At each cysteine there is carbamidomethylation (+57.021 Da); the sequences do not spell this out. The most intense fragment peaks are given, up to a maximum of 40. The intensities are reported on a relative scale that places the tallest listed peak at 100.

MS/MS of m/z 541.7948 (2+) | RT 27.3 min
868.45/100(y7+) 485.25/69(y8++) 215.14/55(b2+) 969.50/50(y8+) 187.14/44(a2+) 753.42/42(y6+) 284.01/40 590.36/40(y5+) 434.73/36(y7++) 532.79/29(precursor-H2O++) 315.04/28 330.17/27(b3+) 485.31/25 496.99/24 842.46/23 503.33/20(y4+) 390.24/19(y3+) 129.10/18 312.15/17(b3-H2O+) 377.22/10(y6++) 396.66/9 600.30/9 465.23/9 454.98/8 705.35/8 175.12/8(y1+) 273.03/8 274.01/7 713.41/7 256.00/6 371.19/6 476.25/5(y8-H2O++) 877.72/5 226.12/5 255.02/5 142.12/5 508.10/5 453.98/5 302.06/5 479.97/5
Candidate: ITDYSISKR
Match probability: 99%
Other possibilities: -
Elemental formula: C47H79N13O16; Calculated mass: 1081.5768 Da; Error: -1.6 ppm; Intensity explained: 67%; Observed mass: 1081.575 Da; Order taken from the database: S7-K8

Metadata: Sample from Homo sapiens. Digestion of the proteins employed trypsin. Fragmentation by HCD.